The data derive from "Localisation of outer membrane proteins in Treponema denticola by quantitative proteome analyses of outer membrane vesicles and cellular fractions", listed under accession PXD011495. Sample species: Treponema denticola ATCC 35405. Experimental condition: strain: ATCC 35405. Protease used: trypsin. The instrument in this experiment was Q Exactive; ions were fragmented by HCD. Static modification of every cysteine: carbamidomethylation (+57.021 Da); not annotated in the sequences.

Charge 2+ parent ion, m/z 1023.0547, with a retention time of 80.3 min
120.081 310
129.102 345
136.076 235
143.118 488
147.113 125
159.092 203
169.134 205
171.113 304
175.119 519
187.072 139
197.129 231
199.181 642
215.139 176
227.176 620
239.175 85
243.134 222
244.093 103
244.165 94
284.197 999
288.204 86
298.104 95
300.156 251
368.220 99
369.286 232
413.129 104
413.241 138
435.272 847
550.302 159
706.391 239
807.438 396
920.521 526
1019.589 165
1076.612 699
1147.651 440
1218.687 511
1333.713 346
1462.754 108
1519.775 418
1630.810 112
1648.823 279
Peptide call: LLGIEGEDAAGVITGVDFLR [almost certain, 99%]
Molecular formula: C91H149N23O30
From protein: Pyridine nucleotide-disulphide oxidoreductase family protein (TDE_2167, Q73KQ0)
Taxon: Treponema denticola
Precursor neutral mass: 2044.095 Da
Stretches of unproven order: G15-V16
What each peak is: b3 (284.197), y3 (435.272), y10 (1076.612), a2 (199.181), b2 (227.176), y8 (920.521), y1 (175.119), y12 (1218.687), internal-LG-28 (143.118), y11 (1147.651), y15 (1519.775), y7 (807.438), y13 (1333.713), imm(F) (120.081), internal-LG (171.113), y16 (1648.823), internal-GIE (300.156), y6 (706.391), internal-IT-18 (197.129), internal-IE (243.134), internal-IT (215.139), y9 (1019.589), y4 (550.302), internal-EG (187.072), internal-LGIE (413.241), y16-18 (1630.810), y14 (1462.754), y2 (288.204)